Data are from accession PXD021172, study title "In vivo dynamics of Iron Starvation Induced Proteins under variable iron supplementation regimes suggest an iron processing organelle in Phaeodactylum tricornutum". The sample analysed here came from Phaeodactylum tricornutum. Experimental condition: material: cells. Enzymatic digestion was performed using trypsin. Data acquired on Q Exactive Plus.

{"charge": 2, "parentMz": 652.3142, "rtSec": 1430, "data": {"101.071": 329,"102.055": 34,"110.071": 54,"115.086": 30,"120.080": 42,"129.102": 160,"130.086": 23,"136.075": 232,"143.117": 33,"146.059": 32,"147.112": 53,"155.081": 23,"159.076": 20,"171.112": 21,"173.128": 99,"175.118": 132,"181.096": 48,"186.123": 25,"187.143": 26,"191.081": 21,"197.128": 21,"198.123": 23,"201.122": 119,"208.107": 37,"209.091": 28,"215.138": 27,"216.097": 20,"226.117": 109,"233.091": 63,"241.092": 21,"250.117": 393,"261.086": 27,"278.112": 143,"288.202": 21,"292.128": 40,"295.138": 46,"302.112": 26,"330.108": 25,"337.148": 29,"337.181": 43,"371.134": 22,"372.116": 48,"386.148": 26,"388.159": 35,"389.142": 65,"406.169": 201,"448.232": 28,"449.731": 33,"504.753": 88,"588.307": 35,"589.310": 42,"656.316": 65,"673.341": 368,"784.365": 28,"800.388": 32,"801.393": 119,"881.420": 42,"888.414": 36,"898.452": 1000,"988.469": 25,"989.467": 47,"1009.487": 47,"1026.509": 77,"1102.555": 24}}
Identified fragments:
175.118,y1
288.202,y2
448.232,y3
673.341,y5
801.393,y6
898.452,y7
449.731,y7++
1026.509,y8
278.112,b2
406.169,b3
656.316,y5-NH3
881.420,y7-NH3
1009.487,y8-NH3
261.086,b2-NH3
388.159,b3-H2O
389.142,b3-NH3
250.117,a2
198.123,internal QP-CO
226.117,internal QP
292.128,internal YQ
386.148,internal PQC[Carbamidomethyl]
101.071,imm(Q)
136.075,imm(Y)
Leading candidate: NYQPQPQC[Carbamidomethyl]LR (almost certain)
Modified residues: carbamidomethylation on C8
Explained intensity: 68%
Backbone bonds with an ion: 7 of 9
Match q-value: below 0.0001
Taxon: Phaeodactylum tricornutum
Order taken from the database: N1-Y2, P6-Q7